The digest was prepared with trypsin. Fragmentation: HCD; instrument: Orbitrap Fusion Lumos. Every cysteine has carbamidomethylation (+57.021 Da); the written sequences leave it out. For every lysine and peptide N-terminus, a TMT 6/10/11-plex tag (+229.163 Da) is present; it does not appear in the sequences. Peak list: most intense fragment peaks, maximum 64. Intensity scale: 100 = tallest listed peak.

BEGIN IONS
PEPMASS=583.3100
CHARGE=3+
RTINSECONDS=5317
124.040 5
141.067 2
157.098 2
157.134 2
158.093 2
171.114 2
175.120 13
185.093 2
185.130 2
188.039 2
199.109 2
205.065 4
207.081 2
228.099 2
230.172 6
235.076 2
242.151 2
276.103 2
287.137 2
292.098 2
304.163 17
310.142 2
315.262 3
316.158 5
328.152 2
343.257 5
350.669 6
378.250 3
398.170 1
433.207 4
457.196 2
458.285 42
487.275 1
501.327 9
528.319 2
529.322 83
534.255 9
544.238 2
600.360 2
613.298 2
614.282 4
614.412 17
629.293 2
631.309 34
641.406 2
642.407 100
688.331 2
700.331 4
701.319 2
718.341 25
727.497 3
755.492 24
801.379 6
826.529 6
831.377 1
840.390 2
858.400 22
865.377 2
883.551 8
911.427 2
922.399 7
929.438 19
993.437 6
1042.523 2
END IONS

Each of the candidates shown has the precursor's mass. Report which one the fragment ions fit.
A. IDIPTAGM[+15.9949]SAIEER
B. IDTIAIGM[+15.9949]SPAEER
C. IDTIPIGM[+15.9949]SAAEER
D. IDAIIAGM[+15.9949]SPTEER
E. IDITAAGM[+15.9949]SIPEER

It's D: IDAIIAGM[+15.9949]SPTEER. Number of matched b and y ions: 5 for A, 6 for B, 5 for C, 17 for D and 5 for E.

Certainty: 99%
Identified fragments: 157.098 = int SP-CO | 157.134 = int AI-CO | 158.093 = y1-NH3 | 171.114 = int PT-CO | 175.120 = y1 | 185.093 = int SP | 185.130 = int AI | 199.109 = int PT | 205.065 = int GM[+15.9949] | 207.081 = int M[+15.9949]S-CO | 230.172 = tag ion | 235.076 = int M[+15.9949]S | 242.151 = int IAG | 276.103 = int AGM[+15.9949] | 287.137 = y2-NH3 | 292.098 = int GM[+15.9949]S | 304.163 = y2 | 310.142 = int PTE-H2O | 315.262 = a1 | 316.158 = y5++ | 328.152 = int PTE | 343.257 = b1 | 350.669 = y6-H2O++ | 433.207 = y3 | 457.196 = int PTEE | 458.285 = b2 | 501.327 = a3 | 529.322 = b3 | 534.255 = y4 | 613.298 = y5-H2O | 614.282 = y5-NH3 | 614.412 = a4 | 631.309 = y5 | 642.407 = b4 | 700.331 = y6-H2O | 701.319 = y6-NH3 | 718.341 = y6 | 727.497 = a5 | 755.492 = b5 | 801.379 = y7-CH4SO | 826.529 = b6 | 858.400 = y8-CH4SO | 865.377 = y7 | 883.551 = b7 | 922.399 = y8 | 929.438 = y9-CH4SO | 993.437 = y9 | 1042.523 = y10-CH4SO